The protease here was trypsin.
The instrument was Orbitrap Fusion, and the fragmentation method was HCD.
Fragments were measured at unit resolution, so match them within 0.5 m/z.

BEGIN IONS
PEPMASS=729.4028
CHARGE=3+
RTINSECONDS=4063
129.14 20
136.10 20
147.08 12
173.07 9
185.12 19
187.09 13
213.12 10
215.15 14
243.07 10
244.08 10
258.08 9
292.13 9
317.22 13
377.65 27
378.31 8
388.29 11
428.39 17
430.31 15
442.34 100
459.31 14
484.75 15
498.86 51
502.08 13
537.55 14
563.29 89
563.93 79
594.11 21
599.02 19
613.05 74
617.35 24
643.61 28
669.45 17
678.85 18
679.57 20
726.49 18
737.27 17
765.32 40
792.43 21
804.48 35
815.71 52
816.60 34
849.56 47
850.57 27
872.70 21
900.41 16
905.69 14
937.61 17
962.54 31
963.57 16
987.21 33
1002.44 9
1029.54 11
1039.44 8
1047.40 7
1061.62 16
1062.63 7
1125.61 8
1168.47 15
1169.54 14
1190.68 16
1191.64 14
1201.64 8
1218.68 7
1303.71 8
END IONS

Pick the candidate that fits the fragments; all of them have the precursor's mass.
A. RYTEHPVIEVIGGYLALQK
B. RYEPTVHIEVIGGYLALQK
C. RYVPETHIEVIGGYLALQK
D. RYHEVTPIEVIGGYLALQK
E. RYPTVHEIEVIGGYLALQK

E, peptide RYPTVHEIEVIGGYLALQK.

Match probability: 99%
Peak assignments:
147.08,y1
388.29,y3
459.31,y4
792.43,y7
849.56,y8
962.54,y9
1061.62,y10
1190.68,y11
1303.71,y12
617.35,b5
377.65,b6++
442.34,b7++
498.86,b8++
1125.61,b9
563.29,b9++
613.05,b10++
669.45,b11++
484.75,b13+++
900.41,b16++
258.08,y2-NH3
643.61,y12-H2O++
292.13,a2
129.14,a1 or y1-H2O
726.49,b13++ or a6
136.10,imm. Y
850.57,y8 iso1
963.57,y9 iso1
1062.63,y10 iso1
1191.64,y11 iso1